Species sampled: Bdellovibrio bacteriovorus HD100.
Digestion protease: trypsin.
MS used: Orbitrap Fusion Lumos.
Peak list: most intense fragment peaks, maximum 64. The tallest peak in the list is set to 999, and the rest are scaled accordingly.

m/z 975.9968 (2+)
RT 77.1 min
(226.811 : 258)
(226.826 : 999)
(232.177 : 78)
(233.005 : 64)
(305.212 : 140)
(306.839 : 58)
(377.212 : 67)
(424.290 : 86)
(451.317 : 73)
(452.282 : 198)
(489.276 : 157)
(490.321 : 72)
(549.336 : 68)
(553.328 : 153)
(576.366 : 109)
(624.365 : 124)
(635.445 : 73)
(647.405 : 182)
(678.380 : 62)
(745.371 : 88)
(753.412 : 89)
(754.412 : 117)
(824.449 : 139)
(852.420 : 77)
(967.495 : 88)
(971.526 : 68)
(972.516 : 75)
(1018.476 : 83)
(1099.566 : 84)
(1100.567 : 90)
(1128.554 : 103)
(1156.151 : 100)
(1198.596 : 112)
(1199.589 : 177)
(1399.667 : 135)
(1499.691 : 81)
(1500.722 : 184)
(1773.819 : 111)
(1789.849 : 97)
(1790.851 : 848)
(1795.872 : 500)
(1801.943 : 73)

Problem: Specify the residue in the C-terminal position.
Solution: R, arginine.

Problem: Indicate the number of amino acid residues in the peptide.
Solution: Its length is 14 residues.

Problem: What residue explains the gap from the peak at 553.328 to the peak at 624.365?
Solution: Spacing 71.037 -> alanine (A), residue mass 71.037.

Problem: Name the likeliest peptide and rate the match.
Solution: (tmtpro)-FTAEAFQFSETNVR 99%

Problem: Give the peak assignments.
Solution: intact tag (305.212), a1 (424.290), b1 (452.282), y4 (489.276), b2 (553.328), b3 (624.365), b4 (753.412), b5 (824.449), y7 (852.420), precursor-NH3²⁺ (967.495), b6 (971.526), b7 (1099.566), b7 iso1 (1100.567), y10 (1198.596), y13 (1499.691)